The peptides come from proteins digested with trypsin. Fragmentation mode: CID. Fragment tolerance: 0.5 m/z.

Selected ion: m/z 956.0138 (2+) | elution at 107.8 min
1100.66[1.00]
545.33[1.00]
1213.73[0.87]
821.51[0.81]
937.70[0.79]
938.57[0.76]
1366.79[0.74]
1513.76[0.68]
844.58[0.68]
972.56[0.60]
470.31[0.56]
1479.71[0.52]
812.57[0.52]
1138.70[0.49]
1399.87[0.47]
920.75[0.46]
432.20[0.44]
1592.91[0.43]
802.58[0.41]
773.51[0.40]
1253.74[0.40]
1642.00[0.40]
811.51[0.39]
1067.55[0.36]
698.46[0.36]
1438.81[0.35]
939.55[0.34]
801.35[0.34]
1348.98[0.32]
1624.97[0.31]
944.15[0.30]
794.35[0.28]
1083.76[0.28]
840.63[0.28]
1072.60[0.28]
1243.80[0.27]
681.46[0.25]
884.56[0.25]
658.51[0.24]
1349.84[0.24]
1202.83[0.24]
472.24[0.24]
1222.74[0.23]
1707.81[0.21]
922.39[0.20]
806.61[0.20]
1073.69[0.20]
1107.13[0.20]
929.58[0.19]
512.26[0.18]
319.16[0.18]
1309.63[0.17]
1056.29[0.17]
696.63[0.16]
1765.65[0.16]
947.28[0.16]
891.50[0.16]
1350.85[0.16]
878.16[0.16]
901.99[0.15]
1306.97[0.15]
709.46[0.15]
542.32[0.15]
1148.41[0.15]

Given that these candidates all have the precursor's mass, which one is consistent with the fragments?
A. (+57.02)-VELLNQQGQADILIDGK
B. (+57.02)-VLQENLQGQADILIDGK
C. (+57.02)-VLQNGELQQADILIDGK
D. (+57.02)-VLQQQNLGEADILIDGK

Candidate C, (+57.02)-VLQNGELQQADILIDGK. The b and y ion matches total 18 for A, 19 for B, 25 for C and 18 for D.

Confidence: fairly high, 85%
Marked peaks:
y3 319.16
y4 432.20
b4 512.26
y5 545.33
y6 658.51
b6-NH3 681.46
b6 698.46
y7 773.51
b7-NH3 794.35
b7 811.51
y15++ 821.51
y8 844.58
y16++ 878.16
p-H2O++ 947.28
y9 972.56
b9 1067.55
y10 1100.66
b10 1138.70
y11 1213.73
b11 1253.74
b12 1366.79
y13 1399.87
b13 1479.71
y14 1513.76
b14 1592.91
y15 1642.00
b15 1707.81